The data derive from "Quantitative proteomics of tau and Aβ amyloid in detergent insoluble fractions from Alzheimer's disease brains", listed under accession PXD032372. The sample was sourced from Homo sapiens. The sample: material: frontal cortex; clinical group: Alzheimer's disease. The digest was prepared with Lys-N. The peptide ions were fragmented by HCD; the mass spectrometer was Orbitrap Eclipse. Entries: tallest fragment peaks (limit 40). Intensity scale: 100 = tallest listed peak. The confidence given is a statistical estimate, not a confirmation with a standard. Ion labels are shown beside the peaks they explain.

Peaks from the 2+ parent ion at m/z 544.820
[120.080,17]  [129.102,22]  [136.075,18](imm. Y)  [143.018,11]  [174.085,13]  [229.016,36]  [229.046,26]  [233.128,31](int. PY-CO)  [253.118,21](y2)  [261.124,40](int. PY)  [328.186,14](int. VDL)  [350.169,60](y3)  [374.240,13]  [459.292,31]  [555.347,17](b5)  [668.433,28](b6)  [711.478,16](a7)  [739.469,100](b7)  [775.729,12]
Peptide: KVVDLLAPYA
Certainty: 90%
Modifications: none | Calculated monoisotopic mass: 1087.6277 Da | Bonds covered: 4 of 9 | From protein: ATP synthase F(1) complex subunit beta, mitochondrial (ATP5F1B, P06576) | Organism: Homo sapiens | Precursor neutral mass: 1087.625 Da | Order taken from the database: K1-L5, Y9-A10